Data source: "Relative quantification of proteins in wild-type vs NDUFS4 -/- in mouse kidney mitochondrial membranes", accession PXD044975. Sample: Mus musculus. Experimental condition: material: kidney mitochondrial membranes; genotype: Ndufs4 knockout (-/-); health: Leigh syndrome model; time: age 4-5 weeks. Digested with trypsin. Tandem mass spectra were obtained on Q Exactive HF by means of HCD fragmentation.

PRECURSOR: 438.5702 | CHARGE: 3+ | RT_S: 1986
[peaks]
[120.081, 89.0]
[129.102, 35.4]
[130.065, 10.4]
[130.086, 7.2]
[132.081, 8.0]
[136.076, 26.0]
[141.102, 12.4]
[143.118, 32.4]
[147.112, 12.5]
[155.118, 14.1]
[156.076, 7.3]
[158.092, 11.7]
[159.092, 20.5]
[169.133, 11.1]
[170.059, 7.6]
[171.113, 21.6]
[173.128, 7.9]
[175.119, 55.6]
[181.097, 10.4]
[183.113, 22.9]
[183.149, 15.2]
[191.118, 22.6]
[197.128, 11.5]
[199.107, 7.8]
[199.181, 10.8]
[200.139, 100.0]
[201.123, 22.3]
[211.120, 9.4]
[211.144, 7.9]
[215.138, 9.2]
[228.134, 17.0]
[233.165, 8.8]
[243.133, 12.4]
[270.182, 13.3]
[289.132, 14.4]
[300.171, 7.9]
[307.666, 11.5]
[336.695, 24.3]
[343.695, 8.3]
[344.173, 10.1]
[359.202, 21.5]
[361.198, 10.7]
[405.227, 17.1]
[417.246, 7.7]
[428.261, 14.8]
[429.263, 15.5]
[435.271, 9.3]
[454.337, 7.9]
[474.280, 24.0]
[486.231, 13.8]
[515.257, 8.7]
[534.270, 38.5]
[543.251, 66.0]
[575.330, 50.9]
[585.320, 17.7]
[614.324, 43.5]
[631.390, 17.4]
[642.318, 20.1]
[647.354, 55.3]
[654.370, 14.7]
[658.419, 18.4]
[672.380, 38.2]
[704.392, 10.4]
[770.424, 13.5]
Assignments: {"y1-NH3": 158.092, "immonium W": 159.092, "y1": 175.119, "b2-NH3": 211.120, "y5++": 336.695, "y2-NH3": 344.173, "y2": 361.198, "y3": 474.280, "b4": 486.231, "a5": 515.257, "b5": 543.251, "y4": 575.330, "a6": 614.324, "b6": 642.318, "y5-H2O": 654.370, "y5": 672.380}
Matches:
1. AREEGVPTLWR (99%)
Modifications: none; Cleavages seen: 7 of 10; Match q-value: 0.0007; Specificity: one end was not made by the enzyme